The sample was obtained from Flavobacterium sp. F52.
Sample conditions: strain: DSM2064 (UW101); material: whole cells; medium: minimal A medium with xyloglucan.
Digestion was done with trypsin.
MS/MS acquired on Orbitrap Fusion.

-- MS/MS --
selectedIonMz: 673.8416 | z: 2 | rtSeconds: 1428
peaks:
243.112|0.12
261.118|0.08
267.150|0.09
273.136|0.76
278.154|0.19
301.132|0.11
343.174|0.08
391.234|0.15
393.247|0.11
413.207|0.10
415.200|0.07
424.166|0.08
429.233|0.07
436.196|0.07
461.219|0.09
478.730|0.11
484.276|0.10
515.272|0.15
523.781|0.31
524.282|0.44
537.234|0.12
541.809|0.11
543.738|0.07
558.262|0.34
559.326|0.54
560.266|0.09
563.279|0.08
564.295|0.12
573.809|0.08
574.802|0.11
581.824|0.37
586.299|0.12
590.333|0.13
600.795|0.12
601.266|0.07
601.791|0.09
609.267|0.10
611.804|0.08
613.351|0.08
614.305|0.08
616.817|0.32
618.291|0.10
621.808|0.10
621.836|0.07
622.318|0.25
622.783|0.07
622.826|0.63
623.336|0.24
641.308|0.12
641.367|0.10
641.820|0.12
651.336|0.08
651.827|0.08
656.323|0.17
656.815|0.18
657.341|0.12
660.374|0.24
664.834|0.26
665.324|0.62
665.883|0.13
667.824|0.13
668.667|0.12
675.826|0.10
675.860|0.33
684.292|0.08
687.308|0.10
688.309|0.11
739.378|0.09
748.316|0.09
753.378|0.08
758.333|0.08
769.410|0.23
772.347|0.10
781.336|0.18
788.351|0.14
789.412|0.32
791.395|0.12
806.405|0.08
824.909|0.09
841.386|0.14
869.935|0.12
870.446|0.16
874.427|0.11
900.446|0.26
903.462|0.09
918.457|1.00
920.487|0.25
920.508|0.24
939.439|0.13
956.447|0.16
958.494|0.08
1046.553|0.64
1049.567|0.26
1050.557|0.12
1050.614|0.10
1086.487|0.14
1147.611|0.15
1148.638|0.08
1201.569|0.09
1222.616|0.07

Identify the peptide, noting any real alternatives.
NWKEETPALMK (confident, 99%)

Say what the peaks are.
y2: 278.154
y3: 391.234
y5: 559.326
y6: 660.374
y7: 789.412
y8: 918.457
y9: 1046.553
y9^2+: 523.781
y10^2+: 616.817
b2: 301.132
b4: 558.262
b5: 687.308
b6: 788.351
b8: 956.447
b8^2+: 478.730
b10^2+: 600.795
y8-H2O: 900.446
y9-NH3^2+: 515.272
b8-NH3: 939.439
a2: 273.136
prec-H2O^2+: 664.834
prec-NH3^2+: 665.324

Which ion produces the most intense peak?
The identity of the m/z 918.457 peak is y8: the last 8 residues (EETPALMK), charge 1+.

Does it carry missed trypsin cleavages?
Yes; the enzyme missed 1, after K3.